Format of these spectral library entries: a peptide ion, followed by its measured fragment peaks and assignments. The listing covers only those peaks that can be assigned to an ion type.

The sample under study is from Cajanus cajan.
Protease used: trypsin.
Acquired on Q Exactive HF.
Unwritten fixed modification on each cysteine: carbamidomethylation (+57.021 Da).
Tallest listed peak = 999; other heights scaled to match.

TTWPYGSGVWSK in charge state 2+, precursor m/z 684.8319
    130.0862 ... 65 <y1-NH3+>
    136.0755 ... 88 <immonium Y>
    147.1126 ... 74 <y1+>
    157.0967 ... 95 <internal GV>
    159.0914 ... 999 <immonium W>
    175.1079 ... 45 <a2+>
    185.0918 ... 129 <b2-H2O+>
    203.1028 ... 21 <b2+>
    233.1282 ... 67 <internal PY-CO>
    234.1453 ... 50 <y2+>
    261.1233 ... 22 <internal PY>
    318.1454 ... 19 <internal PYG>
    371.1700 ... 45 <b3-H2O+>
    420.2234 ... 109 <y3+>
    462.1967 ... 22 <internal PYGSG>
    490.7438 ... 87 <y9++>
    519.2933 ... 15 <y4+>
    561.2657 ... 67 <internal PYGSGV>
    576.3123 ... 19 <y5+>
    663.3464 ... 20 <y6+>
    720.3671 ... 166 <y7+>
    883.4288 ... 130 <y8+>
    962.4738 ... 42 <y9-H2O+>
    980.4821 ... 436 <y9+>
    1166.5582 ... 41 <y10+>
Probability correct: 99%

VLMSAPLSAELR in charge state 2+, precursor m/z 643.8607
    175.1189 ... 101 <y1+>
    183.1493 ... 80 <internal PL-CO>
    185.1648 ... 407 <a2+>
    201.0692 ... 24 <internal MS-H2O>
    211.1440 ... 26 <internal PL>
    213.1595 ... 293 <b2+>
    219.0798 ... 29 <internal MS>
    288.2025 ... 158 <y2+>
    298.1756 ... 24 <internal PLS>
    393.2300 ... 91 <y7++>
    413.2214 ... 18 <b4-H2O+>
    488.2809 ... 19 <y4+>
    498.2574 ... 16 <internal PLSAE>
    575.3143 ... 88 <y5+>
    688.3987 ... 65 <y6+>
    767.4385 ... 17 <y7-H2O+>
    768.4271 ... 54 <y7-NH3+>
    785.4510 ... 999 <y7+>
    856.4900 ... 172 <y8+>
    943.5199 ... 523 <y9+>
    1074.5602 ... 513 <y10+>
Probability correct: 99%